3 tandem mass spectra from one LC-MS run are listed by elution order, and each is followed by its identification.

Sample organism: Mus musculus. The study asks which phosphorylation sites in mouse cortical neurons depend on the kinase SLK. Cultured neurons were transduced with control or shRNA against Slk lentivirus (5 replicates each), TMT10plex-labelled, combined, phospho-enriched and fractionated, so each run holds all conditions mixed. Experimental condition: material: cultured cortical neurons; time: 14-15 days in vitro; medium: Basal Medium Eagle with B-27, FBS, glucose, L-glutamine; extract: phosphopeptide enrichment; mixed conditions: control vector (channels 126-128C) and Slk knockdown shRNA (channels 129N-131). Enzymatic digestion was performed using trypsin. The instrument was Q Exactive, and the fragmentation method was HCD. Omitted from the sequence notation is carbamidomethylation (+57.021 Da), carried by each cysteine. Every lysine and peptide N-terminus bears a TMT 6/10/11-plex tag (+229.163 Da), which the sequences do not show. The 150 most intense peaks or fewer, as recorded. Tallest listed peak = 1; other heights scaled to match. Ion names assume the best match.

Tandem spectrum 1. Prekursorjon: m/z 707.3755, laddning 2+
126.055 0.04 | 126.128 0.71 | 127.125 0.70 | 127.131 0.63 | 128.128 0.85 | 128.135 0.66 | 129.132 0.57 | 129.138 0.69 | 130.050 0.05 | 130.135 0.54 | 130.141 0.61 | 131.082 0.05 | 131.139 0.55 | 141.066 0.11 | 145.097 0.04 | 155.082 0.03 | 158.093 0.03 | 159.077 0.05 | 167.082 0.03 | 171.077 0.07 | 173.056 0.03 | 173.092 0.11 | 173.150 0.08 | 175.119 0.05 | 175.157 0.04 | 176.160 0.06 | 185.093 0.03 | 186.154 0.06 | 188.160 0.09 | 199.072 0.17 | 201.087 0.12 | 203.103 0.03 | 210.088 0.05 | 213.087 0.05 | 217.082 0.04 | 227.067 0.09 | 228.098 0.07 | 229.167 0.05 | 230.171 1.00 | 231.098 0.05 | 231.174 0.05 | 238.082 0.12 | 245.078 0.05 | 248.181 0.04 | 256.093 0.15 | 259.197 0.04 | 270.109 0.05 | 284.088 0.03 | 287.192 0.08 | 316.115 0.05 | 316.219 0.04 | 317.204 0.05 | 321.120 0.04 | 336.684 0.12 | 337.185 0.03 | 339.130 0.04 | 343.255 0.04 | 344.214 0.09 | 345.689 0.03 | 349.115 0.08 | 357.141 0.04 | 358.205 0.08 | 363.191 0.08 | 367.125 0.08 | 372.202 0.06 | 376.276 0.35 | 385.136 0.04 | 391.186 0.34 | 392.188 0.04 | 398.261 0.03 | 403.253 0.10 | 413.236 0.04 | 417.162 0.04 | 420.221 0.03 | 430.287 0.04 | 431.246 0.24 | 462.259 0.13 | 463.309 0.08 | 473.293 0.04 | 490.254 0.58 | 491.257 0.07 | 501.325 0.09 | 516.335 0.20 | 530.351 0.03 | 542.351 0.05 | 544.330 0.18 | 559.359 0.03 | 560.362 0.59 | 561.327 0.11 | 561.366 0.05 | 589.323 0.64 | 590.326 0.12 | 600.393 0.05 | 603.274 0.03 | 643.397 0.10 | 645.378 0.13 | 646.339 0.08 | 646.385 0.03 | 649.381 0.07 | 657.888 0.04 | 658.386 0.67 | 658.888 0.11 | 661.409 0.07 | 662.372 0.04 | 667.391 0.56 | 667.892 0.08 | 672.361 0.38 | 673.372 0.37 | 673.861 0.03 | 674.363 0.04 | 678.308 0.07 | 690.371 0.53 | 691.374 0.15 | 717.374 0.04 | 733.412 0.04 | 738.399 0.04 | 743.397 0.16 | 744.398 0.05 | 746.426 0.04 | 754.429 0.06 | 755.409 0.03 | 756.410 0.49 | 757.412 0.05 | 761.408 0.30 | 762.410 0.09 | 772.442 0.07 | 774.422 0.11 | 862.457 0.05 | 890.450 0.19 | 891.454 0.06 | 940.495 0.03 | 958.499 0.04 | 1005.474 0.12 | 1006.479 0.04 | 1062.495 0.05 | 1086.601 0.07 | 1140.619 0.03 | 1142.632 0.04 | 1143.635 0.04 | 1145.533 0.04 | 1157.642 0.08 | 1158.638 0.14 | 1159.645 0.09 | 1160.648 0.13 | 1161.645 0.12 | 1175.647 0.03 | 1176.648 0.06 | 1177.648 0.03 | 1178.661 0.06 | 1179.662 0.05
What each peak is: reporter ion (126.13), reporter ion (127.13), reporter ion (127.13), reporter ion (128.13), reporter ion (128.14), reporter ion (129.13), reporter ion (129.14), reporter ion (130.14), reporter ion (130.14), reporter ion (131.14), intact tag (230.17), intact tag isotope (231.17), a1+ (259.20), b1+ (287.19), a2+ (316.22), b2+ (344.21), y1+ (376.28), a3+ (403.25), b3-H2O+ (413.24), b3+ (431.25), y2+ (463.31), a4+ (516.34), y3-H2O+ (542.35), b4+ (544.33), y3+ (560.36), y3+ isotope (561.37), y4-H3PO4+ (643.40), parent-H3PO4++ (658.39), parent-H3PO4++ isotope (658.89), b6-H3PO4+ (756.41), b6-H3PO4+ isotope (757.41), y5-H3PO4+ (772.44), b8-H3PO4+ (940.50)
ID: GGSLET(ph)PSK
Certainty: 99%
Modifications: phosphorylation on T6
Calculated mass: 1412.7318 Da
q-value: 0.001

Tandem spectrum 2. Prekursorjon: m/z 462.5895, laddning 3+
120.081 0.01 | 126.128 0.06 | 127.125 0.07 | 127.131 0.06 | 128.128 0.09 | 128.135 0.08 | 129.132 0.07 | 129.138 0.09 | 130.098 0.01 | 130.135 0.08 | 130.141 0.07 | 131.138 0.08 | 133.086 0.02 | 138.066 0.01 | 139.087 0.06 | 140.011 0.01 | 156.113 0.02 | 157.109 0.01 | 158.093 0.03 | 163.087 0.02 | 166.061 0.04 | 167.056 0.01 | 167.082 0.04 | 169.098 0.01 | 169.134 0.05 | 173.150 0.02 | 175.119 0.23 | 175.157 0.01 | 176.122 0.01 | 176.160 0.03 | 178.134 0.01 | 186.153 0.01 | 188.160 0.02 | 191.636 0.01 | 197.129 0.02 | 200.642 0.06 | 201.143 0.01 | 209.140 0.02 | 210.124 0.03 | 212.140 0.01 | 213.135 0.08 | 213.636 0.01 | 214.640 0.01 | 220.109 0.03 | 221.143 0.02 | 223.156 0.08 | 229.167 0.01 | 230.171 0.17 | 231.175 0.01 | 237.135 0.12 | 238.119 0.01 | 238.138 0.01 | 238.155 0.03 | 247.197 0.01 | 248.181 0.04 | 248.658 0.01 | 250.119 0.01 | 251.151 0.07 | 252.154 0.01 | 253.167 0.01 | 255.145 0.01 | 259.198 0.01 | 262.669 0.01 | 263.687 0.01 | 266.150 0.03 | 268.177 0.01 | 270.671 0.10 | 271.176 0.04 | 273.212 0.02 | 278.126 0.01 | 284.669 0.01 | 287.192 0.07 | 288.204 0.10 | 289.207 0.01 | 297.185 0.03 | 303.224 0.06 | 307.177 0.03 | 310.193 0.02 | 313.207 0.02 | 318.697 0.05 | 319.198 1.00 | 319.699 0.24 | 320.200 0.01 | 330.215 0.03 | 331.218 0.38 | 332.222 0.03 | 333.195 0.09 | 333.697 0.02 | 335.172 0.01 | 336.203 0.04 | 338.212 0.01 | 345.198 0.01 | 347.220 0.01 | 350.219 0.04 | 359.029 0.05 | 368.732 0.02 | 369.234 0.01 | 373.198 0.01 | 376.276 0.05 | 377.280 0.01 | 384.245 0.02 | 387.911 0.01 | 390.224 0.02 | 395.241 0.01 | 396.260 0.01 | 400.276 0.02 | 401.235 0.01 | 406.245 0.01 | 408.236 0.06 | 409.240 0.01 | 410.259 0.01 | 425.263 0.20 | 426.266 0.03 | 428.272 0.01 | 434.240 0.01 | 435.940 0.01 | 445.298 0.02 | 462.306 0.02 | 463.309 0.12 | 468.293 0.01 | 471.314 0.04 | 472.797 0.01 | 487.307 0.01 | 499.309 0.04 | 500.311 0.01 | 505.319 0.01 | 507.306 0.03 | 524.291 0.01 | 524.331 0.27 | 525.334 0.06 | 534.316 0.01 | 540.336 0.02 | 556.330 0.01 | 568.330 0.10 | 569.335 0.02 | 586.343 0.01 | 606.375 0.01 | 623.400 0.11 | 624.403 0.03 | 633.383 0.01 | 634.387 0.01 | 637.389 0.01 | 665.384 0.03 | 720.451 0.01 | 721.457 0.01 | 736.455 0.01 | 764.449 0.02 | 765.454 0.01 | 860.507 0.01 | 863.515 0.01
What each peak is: reporter ion (126.13), reporter ion (127.13), reporter ion (127.13), reporter ion (128.13), reporter ion (128.14), reporter ion (129.13), reporter ion (129.14), reporter ion (130.14), reporter ion (130.14), reporter ion (131.14), y1-H2O+ (157.11), y1-NH3+ (158.09), y1+ (175.12), y1+ isotope (176.12), y3++ (213.14), y3++ isotope (213.64), intact tag (230.17), intact tag isotope (231.18), y4++ (262.67), y2+ (288.20), y2+ isotope (289.21), a1+ (303.22), b1+ (331.22), b1+ isotope (332.22), VVH internal (336.20), VHI internal (350.22), y7-H3PO4++ (395.24), a2+ (400.28), y3-NH3+ (408.24), y3-NH3+ isotope (409.24), b2-H2O+ (410.26), y3+ (425.26), y3+ isotope (426.27), b2+ (428.27), a3+ (471.31), b3+ (499.31), b3+ isotope (500.31), y4-NH3+ (507.31), y4+ (524.33), y4+ isotope (525.33), b4-H3PO4+ (568.33), b4-H3PO4+ isotope (569.34), y5-NH3+ (606.38), y5+ (623.40), y5+ isotope (624.40), b5-H3PO4+ (665.38), y6+ (720.45), y6+ isotope (721.46), b6-H3PO4+ (764.45), b6-H3PO4+ isotope (765.45), y8-H3PO4+ (860.51), b7-H3PO4+ (863.52)
ID: TPAS(ph)PVVHIR
Certainty: 99%
Modifications: phosphorylation on S4
Calculated mass: 1384.7431 Da
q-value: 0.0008

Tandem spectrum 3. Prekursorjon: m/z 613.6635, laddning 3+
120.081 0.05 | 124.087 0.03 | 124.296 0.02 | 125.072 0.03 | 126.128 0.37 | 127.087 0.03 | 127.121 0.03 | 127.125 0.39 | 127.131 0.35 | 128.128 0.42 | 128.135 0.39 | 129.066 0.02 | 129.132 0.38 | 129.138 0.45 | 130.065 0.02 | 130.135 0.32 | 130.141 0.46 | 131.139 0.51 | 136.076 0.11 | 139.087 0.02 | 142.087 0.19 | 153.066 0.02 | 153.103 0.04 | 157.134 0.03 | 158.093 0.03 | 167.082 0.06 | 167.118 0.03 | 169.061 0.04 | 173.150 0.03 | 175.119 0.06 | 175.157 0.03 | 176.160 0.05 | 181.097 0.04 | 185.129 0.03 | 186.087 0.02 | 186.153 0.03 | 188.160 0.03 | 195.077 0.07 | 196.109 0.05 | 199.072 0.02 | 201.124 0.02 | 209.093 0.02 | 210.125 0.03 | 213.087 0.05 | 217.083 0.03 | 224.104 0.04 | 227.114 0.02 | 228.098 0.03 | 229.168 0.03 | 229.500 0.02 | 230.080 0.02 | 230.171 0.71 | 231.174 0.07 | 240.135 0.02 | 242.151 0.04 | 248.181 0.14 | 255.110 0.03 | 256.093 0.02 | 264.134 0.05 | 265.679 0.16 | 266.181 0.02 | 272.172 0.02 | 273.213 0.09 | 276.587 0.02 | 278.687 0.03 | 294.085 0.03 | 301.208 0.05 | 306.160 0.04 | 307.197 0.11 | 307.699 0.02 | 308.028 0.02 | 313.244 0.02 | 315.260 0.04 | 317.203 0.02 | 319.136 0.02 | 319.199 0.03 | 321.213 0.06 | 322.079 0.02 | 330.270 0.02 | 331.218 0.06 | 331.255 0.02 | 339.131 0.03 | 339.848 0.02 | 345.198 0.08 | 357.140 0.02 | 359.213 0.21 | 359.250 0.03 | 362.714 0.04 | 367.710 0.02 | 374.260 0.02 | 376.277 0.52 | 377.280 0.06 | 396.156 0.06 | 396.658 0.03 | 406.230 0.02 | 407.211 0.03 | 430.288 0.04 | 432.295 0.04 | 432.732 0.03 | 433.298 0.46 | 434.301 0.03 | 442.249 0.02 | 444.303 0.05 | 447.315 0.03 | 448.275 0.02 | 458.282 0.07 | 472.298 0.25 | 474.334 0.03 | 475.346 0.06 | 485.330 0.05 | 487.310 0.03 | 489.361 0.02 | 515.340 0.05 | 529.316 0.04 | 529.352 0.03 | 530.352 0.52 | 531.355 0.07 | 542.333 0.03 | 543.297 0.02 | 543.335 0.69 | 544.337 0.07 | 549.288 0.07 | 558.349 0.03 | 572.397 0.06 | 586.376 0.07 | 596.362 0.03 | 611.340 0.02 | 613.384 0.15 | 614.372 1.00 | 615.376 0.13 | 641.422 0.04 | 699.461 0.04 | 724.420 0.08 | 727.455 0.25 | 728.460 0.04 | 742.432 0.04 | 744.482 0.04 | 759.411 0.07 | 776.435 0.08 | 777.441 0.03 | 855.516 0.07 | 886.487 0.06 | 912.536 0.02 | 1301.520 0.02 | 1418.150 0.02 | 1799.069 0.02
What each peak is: reporter ion (126.13), reporter ion (127.12), reporter ion (127.13), reporter ion (127.13), reporter ion (128.13), reporter ion (128.14), reporter ion (129.13), reporter ion (129.14), reporter ion (130.14), reporter ion (130.14), reporter ion (131.14), LA-CO internal (157.13), QG-CO internal (158.09), LA internal (185.13), QG internal (186.09), SE-H2O internal (199.07), SE internal (217.08), intact tag (230.17), intact tag isotope (231.17), LQ internal (242.15), y3++ (265.68), y3++ isotope (266.18), y4-H3PO4++ (307.20), y4-H3PO4++ isotope (307.70), a1+ (331.22), b1+ (359.21), y1-NH3+ (359.25), y1+ (376.28), y1+ isotope (377.28), y2+ (433.30), y2+ isotope (434.30), a2+ (444.30), b2+ (472.30), a3+ (515.34), y3+ (530.35), y3+ isotope (531.36), b3+ (543.34), b3+ isotope (544.34), b4-H2O+ (596.36), a5+ (699.46), b5+ (727.46), b5+ isotope (728.46), y5-H3PO4+ (742.43), b6+ (855.52), y7-H3PO4+ (886.49), b7+ (912.54)
ID: ELAALQGSET(ph)PGK
Certainty: 90%
Not ruled out: ELAALQGS(ph)ETPGK [10%]
These differ only in where the modification sits.
Modifications: phosphorylation on T10
Calculated mass: 1837.9592 Da